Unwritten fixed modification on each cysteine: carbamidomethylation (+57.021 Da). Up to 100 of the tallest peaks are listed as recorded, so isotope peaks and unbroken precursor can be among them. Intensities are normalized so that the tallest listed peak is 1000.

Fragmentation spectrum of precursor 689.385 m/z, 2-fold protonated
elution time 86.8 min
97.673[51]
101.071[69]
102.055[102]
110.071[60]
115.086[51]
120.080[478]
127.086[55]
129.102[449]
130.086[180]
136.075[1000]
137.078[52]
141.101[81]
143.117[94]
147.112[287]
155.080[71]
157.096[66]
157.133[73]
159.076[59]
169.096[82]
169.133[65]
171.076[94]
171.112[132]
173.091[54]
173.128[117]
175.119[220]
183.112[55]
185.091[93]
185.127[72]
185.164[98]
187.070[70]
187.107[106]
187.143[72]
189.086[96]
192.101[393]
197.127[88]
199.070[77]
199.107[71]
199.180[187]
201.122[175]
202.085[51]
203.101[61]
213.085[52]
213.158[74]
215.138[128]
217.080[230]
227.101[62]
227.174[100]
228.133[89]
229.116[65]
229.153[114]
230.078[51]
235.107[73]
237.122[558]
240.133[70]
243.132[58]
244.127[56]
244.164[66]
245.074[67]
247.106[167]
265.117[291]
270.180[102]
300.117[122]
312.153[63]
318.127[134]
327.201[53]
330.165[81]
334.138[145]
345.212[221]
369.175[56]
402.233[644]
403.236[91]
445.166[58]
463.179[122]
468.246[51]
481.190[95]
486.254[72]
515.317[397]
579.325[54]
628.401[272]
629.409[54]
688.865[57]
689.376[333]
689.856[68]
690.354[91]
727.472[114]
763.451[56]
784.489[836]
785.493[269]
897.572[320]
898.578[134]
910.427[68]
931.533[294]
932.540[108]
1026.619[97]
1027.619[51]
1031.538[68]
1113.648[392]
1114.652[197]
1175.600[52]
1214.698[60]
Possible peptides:
- YTSEIGVIIGPTK, secure, 99%
Formula: C63H104N14O20
Share of listed intensity explained: 66%
Bond coverage: 11 of 12
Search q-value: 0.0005
Measured neutral mass: 1376.755 Da
Peak assignments: imm E = 102.055 | internal-GP-CO = 127.086 | y1-H2O = 129.102 | y1-NH3 = 130.086 | imm Y = 136.075 | imm Y M+1 = 137.078 | internal-IG-CO = 143.117 | y1 = 147.112 | internal-GP = 155.080 | internal-GV = 157.096 | internal-TS-H2O = 171.076 | internal-IG = 171.112 | internal-VI-CO = 185.164 | internal-TS = 189.086 | internal-SE-H2O = 199.070 | internal-PT = 199.107 | internal-II-CO = 199.180 | internal-VI = 213.158 | internal-EI-CO = 215.138 | internal-SE = 217.080 | internal-II = 227.174 | a2 = 237.122 | internal-EI = 243.132 | b2-H2O = 247.106 | b2 = 265.117 | internal-IGV = 270.180 | internal-TSE-H2O = 300.117 | internal-SEI-H2O = 312.153 | internal-TSE = 318.127 | y3-H2O = 327.201 | internal-SEI = 330.165 | b3-H2O = 334.138 | y3 = 345.212 | y4 = 402.233 | y4 M+1 = 403.236 | b4-H2O = 463.179 | b4 = 481.190 | y5 = 515.317 | y6 = 628.401 | y6 M+1 = 629.409 | y7 = 727.472 | y8 = 784.489 | y8 M+1 = 785.493 | y9 = 897.572 | y9 M+1 = 898.578 | y10 = 1026.619 | y10 M+1 = 1027.619 | y11 = 1113.648 | y11 M+1 = 1114.652 | y12 = 1214.698

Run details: Protease: trypsin. Instrument = Q Exactive Plus; fragmentation = HCD.